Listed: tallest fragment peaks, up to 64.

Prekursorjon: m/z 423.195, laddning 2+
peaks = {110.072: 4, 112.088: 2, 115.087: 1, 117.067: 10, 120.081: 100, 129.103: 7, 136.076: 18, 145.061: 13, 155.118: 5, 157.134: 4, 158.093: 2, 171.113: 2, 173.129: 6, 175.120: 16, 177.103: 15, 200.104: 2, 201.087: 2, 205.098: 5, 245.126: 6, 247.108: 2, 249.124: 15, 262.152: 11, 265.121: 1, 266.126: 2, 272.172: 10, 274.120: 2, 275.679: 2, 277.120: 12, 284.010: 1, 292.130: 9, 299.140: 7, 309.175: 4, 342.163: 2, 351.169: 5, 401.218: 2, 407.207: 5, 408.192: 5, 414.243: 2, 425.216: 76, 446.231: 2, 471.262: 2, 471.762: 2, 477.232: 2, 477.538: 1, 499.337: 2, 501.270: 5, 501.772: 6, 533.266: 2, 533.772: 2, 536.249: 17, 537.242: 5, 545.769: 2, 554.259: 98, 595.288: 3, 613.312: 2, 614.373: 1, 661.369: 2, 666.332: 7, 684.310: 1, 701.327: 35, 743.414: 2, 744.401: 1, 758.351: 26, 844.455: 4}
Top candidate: SGFEYSR, probability 0.99
Modified residues: none; Formula: C37H52N10O13; Share of listed intensity explained: 80%; Backbone bonds with an ion: 6 of 6; Protein match: Cystathionine gamma-lyase (CTH, P32929)
Peak assignments: [(112.088, "immonium R-NH3"), (117.067, "a2+"), (120.081, "immonium F"), (136.076, "immonium Y"), (145.061, "b2+"), (158.093, "y1-NH3+"), (175.120, "y1+"), (177.103, "int(GF-CO)"), (205.098, "int(GF)"), (245.126, "y2-NH3+"), (249.124, "int(FE-CO)"), (262.152, "y2+"), (274.120, "b3-H2O+"), (277.120, "int(FE)"), (292.130, "b3+"), (342.163, "y5-H2O++"), (351.169, "y5++"), (407.207, "y3-H2O+"), (408.192, "y3-NH3+"), (425.216, "y3+"), (536.249, "y4-H2O+"), (554.259, "y4+"), (701.327, "y5+"), (758.351, "y6+")]

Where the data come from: Species sampled: Homo sapiens. Fragment ions were generated by HCD.